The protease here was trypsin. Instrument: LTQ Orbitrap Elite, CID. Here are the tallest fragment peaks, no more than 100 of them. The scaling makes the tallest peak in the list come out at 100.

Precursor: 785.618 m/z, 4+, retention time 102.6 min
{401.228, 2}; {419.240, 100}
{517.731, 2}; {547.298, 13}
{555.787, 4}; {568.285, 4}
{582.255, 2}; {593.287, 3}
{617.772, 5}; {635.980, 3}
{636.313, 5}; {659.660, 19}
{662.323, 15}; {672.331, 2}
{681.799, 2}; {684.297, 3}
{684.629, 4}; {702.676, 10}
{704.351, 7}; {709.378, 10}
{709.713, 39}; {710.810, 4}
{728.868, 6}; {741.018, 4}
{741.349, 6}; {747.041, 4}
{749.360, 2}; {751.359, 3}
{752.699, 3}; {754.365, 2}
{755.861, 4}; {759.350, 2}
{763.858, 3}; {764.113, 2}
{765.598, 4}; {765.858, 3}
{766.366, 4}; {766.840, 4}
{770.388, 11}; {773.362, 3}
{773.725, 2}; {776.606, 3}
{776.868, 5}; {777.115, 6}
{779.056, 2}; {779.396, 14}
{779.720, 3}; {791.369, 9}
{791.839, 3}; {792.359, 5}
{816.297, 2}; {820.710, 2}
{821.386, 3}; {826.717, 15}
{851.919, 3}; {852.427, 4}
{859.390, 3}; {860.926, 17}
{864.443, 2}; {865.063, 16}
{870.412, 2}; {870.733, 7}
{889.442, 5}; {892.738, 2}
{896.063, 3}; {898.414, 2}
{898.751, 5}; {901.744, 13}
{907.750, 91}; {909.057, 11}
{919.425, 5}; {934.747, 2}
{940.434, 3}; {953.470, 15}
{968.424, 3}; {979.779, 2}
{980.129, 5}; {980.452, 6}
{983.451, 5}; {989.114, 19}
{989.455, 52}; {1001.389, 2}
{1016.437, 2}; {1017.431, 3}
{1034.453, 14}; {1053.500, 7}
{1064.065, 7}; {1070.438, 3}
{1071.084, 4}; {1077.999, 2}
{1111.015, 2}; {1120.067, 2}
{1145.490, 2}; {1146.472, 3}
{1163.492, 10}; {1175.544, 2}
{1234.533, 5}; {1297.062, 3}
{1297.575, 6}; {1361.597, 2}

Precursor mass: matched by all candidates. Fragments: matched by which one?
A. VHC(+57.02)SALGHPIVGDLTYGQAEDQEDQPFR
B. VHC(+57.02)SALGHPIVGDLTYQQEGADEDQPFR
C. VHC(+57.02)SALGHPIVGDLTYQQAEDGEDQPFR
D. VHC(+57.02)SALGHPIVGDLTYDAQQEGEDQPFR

A, i.e. VHC(+57.02)SALGHPIVGDLTYGQAEDQEDQPFR.

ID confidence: 99%
Peak labels: 401.228 (y3-H2O), 419.240 (y3), 517.731 (y8++), 547.298 (y4), 582.255 (y9++), 593.287 (b17+++), 617.772 (y10++), 635.980 (b18+++), 636.313 (b18+++ isotope), 659.660 (b19+++), 662.323 (y5), 672.331 (b13++), 681.799 (y11++), 702.676 (b20+++), 728.868 (b14++), 741.018 (b21+++), 741.349 (b21+++ isotope), 770.388 (b15-H2O++), 773.362 (y6-H2O), 779.396 (b15++), 791.369 (y6), 791.839 (y13++), 826.717 (b23+++), 851.919 (b16-H2O++), 852.427 (b16-H2O++ isotope), 860.926 (b16++), 865.063 (b24+++), 889.442 (b17++), 907.750 (b25+++), 919.425 (y7), 953.470 (b18++), 989.114 (b27+++), 989.455 (b27+++ isotope), 1016.437 (y8-H2O), 1017.431 (y8-NH3), 1034.453 (y8), 1053.500 (b20++), 1111.015 (b21++), 1145.490 (y9-H2O), 1146.472 (y9-NH3), 1163.492 (y9), 1234.533 (y10), 1297.062 (b24++)